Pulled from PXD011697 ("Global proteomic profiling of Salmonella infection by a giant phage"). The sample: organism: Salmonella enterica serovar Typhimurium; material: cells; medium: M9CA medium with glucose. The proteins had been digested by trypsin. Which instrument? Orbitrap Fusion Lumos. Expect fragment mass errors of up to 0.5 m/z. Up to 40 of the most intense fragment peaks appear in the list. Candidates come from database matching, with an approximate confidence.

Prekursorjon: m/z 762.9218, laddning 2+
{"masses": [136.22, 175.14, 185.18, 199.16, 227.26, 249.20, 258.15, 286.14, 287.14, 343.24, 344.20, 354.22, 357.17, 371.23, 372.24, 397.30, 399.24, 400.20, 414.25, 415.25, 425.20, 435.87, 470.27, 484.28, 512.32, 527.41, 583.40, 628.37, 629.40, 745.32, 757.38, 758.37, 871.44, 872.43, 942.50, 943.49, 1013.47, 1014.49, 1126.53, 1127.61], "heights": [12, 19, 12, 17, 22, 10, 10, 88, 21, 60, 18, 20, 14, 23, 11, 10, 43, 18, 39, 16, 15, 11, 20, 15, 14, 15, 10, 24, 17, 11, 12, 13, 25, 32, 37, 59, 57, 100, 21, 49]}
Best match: GDLLLAANETLAPAR [0.99]
Theoretical neutral mass: 1523.8308 Da
Mass error: -1.1 ppm
Matched intensity: 50%
Observed mass: 1523.829 Da
Order not fixed by the main ion series: G1-L3, P13-A14
Peak labels: 175.14 -> y1; 258.15 -> a3; 286.14 -> b3; 343.24 -> y3; 371.23 -> a4; 397.30 -> y4-NH3; 399.24 -> b4; 414.25 -> y4; 484.28 -> a5; 512.32 -> b5; 527.41 -> y5; 583.40 -> b6; 628.37 -> y6; 757.38 -> y7; 871.44 -> y8; 942.50 -> y9; 1013.47 -> y10; 1126.53 -> y11